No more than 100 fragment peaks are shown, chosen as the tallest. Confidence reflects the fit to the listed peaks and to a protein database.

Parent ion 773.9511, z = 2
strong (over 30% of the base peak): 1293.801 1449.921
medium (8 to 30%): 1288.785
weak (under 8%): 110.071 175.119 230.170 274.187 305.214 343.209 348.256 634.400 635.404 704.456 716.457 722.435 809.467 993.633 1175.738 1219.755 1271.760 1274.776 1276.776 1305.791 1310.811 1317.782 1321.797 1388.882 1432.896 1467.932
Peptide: [TMTpro]-QK[TMTpro]QIS[Phospho]VR, probability 90%
Modified residues: a TMTpro tag on the N-terminus, a TMTpro tag on K2 and phosphorylation on S5
Mass error: -0.8 ppm
Explained intensity: 5%
Bonds covered: 3 of 6
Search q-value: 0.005
Source protein: Glycogen phosphorylase, brain form (Pygb, P53534)
Position in protein: 11-17
Species: Rattus norvegicus
Precursor neutral mass: 1545.888 Da
Residues the ladder does not order: Q1-Q3, I4-S5
Marked peaks: 175.119 (y1), 274.187 (y2), 305.214 (whole tag), 343.209 (y3-98), 993.633 (b3), 1175.738 (b5-98)

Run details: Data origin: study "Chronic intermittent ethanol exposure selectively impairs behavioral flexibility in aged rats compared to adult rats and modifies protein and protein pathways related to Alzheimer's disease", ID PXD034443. Species: Rattus norvegicus. Conditions of this sample: material: hippocampus; time: aged (70 weeks old at start); extract: phosphopeptide enrichment; tmt mix: ethanol gavage and water gavage rats; fraction: 4. Proteolysis: trypsin. Data were collected on Q Exactive HF.